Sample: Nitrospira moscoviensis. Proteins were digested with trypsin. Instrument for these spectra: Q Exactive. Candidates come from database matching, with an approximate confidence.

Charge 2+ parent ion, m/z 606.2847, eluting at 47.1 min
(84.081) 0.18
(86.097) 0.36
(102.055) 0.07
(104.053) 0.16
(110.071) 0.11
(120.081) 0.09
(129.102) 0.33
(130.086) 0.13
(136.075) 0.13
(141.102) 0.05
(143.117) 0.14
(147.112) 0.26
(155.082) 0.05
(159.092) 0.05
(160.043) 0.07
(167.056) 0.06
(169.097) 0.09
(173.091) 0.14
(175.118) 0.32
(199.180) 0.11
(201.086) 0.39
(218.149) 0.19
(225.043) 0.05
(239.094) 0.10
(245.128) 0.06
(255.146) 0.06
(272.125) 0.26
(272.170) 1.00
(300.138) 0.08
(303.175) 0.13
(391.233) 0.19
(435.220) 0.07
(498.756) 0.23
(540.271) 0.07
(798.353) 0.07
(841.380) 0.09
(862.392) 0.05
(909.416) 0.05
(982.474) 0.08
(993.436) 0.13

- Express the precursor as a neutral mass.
  Subtract 1.00728 from the m/z and multiply the result by 2: 1210.555 Da.

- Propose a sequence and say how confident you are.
  AEAVGFSYDPR, very high

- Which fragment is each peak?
  272.170: y2, 201.086: b2, 175.118: y1, 272.125: b3, 173.091: a2, 136.075: Imm-Y, 841.380: y7, 120.081: Imm-F, 102.055: Imm-E, 255.146: y2-NH3

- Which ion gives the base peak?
  m/z 272.170 represents y2, namely the last 2 residues (PR), charge 1+.

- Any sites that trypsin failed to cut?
  None.

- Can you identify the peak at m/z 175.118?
  The annotation at m/z 175.118 is y1, which stands for the last residue (R), charge 1+.